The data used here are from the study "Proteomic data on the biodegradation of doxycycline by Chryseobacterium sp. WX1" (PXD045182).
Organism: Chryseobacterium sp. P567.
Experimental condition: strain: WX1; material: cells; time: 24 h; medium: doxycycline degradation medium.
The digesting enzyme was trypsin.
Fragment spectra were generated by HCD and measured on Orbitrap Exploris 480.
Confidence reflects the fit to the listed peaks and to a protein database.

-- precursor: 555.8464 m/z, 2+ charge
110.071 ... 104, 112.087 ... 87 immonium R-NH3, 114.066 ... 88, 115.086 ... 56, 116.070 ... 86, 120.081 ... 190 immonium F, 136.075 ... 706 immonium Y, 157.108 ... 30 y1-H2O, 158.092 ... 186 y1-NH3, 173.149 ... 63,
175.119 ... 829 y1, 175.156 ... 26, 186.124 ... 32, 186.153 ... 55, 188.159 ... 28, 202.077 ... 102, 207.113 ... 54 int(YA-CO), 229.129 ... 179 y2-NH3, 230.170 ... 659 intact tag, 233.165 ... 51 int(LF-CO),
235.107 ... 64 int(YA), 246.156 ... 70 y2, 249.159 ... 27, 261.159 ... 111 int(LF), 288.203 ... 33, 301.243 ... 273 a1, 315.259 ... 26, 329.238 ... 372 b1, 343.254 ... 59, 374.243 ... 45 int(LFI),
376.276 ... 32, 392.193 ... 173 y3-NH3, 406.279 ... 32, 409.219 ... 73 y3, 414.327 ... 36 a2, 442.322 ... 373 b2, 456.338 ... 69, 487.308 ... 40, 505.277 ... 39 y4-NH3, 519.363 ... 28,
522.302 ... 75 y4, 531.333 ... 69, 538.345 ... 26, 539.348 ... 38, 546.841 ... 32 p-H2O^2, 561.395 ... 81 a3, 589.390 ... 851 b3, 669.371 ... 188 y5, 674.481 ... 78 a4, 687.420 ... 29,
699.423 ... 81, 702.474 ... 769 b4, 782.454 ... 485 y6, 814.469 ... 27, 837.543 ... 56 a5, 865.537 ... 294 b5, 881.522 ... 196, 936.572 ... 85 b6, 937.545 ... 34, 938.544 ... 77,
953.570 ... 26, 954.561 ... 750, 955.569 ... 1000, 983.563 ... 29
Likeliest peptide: (tmt)-VLFIYAR, 0.99
PTMs: a TMT 6/10/11-plex tag on the N-terminus
Formula: C52[13C]4H88N11[15N]O11
Calculated mass: 1109.6800 Da
Share of listed intensity explained: 69%
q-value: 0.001
Precursor neutral mass: 1109.678 Da
Residues the ladder does not order: none